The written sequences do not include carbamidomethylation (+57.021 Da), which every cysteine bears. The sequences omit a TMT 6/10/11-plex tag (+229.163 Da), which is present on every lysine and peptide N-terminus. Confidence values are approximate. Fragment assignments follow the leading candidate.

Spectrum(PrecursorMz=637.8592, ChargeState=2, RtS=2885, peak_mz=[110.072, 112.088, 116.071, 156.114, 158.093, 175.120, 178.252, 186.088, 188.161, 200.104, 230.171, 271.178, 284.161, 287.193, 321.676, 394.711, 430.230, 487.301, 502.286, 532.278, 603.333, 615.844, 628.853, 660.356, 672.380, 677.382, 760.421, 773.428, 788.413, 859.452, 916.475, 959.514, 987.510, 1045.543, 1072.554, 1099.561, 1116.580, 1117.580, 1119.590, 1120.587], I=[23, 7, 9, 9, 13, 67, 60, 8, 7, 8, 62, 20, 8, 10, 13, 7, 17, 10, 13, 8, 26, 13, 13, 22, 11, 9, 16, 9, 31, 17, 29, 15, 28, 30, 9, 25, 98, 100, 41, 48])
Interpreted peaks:
175.120,y1+
230.171,tag ion
788.413,b7+
916.475,b9+
987.510,b10+
603.333,b5+
660.356,b6+
271.178,y2-NH3+
859.452,b8+
760.421,a7+
959.514,a10+
158.093,y1-NH3+
628.853,precursor-H2O++
502.286,b4+
672.380,y7+
287.193,b1+
487.301,y5+
773.428,y8+
200.104,internal AGA
112.088,imm(R-NH3)
Candidate sequences: {"GGGTTGQAGALR": "99%"}
PTMs: only the fixed ones
Elemental formula: C49[13C]4H92N17[15N]O18
Precursor error: +7.6 ppm
Cleavages seen: 9 of 11
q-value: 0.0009
Protein: Small ribosomal subunit protein uS9 (rpsI, B8FW05)
Position in protein: 70-81
Protein's organism: Desulfitobacterium hafniense
Measured neutral mass: 1273.704 Da
Peptide ends: one end was not made by the enzyme

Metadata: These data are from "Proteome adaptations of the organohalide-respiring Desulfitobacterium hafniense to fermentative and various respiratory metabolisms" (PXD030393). The analysed material came from Desulfitobacterium hafniense DCB-2. Sample conditions: strain: DCB-2; material: cells; extract: OFF-Gel peptide fraction; fraction: 12. Digestion: trypsin. Peptides were fragmented with HCD and the spectra were recorded on Orbitrap Fusion Lumos.